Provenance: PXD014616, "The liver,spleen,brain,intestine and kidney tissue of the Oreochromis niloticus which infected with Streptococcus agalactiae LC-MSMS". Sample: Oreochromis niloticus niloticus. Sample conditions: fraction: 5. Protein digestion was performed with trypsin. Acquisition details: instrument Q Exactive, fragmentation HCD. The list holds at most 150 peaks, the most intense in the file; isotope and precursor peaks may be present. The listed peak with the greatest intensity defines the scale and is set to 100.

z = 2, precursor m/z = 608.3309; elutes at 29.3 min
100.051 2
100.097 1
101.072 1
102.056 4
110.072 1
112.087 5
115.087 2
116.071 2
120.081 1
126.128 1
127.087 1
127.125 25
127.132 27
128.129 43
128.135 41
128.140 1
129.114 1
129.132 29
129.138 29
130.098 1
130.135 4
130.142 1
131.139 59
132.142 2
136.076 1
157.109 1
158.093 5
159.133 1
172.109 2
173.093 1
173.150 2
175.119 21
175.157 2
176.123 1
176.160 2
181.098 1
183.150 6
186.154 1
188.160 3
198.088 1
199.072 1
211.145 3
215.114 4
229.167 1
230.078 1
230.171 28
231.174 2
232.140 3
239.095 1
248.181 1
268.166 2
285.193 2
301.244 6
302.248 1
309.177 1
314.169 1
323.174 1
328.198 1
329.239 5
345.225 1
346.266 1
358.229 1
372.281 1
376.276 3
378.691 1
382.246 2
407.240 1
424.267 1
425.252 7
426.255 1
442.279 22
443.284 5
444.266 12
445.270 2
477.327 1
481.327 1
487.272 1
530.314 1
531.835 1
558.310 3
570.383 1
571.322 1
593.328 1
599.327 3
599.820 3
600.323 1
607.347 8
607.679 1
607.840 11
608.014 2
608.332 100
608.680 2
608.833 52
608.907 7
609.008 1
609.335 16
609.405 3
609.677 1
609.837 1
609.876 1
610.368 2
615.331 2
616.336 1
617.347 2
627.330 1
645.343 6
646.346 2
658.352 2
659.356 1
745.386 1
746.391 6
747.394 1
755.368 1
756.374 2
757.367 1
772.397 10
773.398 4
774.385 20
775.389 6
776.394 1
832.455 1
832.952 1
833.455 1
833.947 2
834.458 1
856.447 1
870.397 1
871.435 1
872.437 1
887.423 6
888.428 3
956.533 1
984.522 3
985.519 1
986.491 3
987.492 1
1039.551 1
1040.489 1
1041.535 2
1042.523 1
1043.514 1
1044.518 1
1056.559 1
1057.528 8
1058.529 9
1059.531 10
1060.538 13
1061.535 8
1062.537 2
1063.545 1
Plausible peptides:
* (tmt)-VDNSEPIGR - 50%
* (tmt)-VDNSEPLGR - 50%
Leucine and isoleucine cannot be told apart here.
Peak identities (first sequence): 175.119 (y1); 232.140 (y2); 345.225 (y3); 442.279 (y4); 571.322 (y5); 658.352 (y6); 772.397 (y7); 887.423 (y8); 329.239 (b1); 444.266 (b2); 558.310 (b3); 645.343 (b4); 774.385 (b5); 871.435 (b6); 984.522 (b7); 1041.535 (b8); 157.109 (y1-H2O); 158.093 (y1-NH3); 215.114 (y2-NH3); 328.198 (y3-NH3); 424.267 (y4-H2O); 425.252 (y4-NH3); 755.368 (y7-NH3); 870.397 (y8-NH3); 627.330 (b4-H2O); 756.374 (b5-H2O); 301.244 (a1); 530.314 (a3); 617.347 (a4); 746.391 (a5); 956.533 (a7); 599.327 (precursor-H2O^2); 599.820 (precursor-NH3^2); 608.332 (precursor^2); 183.150 (PI-CO internal); 211.145 (PI internal); 230.078 (DN internal); 268.166 (PIG internal); 102.056 (imm. E); 112.087 (imm. R-NH3); 129.114 (imm. R); 230.171 (cleaved tag); 126.128 (tag reporter); 127.125 (tag reporter); 127.132 (tag reporter); 128.129 (tag reporter); 128.135 (tag reporter); 128.140 (tag reporter); 129.132 (tag reporter); 129.138 (tag reporter); 130.135 (tag reporter); 130.142 (tag reporter); 131.139 (tag reporter); 132.142 (tag reporter+i); 176.123 (y1+i); 231.174 (cleaved tag+i); 302.248 (a1+i); 426.255 (y4-NH3+i); 443.284 (y4+i); 445.270 (b2+i); 600.323 (precursor-NH3^2+i); 608.833 (precursor^2+i); 609.335 (precursor^2+2i); 609.837 (precursor^2+3i); 646.346 (b4+i); 659.356 (y6+i); 747.394 (a5+i); 773.398 (y7+i); 775.389 (b5+i); 776.394 (b5+2i); 872.437 (b6+i); 888.428 (y8+i); 985.519 (b7+i)